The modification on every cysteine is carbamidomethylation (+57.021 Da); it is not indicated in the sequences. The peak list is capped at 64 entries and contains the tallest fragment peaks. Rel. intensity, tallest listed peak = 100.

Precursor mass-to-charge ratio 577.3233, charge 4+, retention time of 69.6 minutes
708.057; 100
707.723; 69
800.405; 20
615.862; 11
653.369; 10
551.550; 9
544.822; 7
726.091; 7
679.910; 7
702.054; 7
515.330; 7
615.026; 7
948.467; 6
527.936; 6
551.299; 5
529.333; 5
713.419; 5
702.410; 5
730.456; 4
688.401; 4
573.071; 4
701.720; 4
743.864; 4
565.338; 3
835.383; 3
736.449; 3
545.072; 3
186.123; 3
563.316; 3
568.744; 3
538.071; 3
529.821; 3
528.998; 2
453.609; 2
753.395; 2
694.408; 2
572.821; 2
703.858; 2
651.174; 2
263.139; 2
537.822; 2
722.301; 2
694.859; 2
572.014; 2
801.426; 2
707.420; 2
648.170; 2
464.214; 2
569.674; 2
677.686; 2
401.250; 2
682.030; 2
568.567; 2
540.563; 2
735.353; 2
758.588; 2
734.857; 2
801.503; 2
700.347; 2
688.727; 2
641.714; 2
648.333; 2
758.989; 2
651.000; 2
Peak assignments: 515.33 y5, 730.46 y7, 401.25 y8++, 529.82 y11++, 565.34 y12++, 615.86 y13++, 679.91 y14++, 453.61 y14+++, 736.45 y15++, 529.00 y16+++, 572.01 y17+++, 615.03 y18+++, 653.37 y19+++, 707.72 y20+++, 186.12 b2, 464.21 b4, 722.30 b6, 835.38 b7, 948.47 b8, 703.86 b13++, 753.40 b14++, 694.86 b13-H2O++, 572.82 prec-H2O++++, 573.07 prec-NH3++++, 708.06 y20+++ isotope
Suggested sequence: GKYDEELIKTAGTVASKGRGIL - high, 99%
Modifications: none | Molecular formula: C101H172N28O33 | Monoisotopic mass: 2305.2642 Da | Precursor error: -0.0 ppm | Backbone bonds with an ion: 14 of 21 | Species: Chlamydomonas reinhardtii | Precursor neutral mass: 2305.264 Da | Order taken from the database: G1-K2, G12-T13, S16-K17, G18-L22

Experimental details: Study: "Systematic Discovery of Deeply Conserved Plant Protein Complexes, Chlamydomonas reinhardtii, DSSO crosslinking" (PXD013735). The sample originates from Chlamydomonas reinhardtii. Conditions of this sample: run type: fraction series; strain: UTEX 90; material: whole-cell native extract; treatment: DSSO crosslinking (0.5 mM, 1 hour); extract: size exclusion chromatography fraction of native extract; fraction: SEC fraction 16. The protease here was chymotrypsin. Note that the data were acquired on Orbitrap Fusion Lumos with CID fragmentation.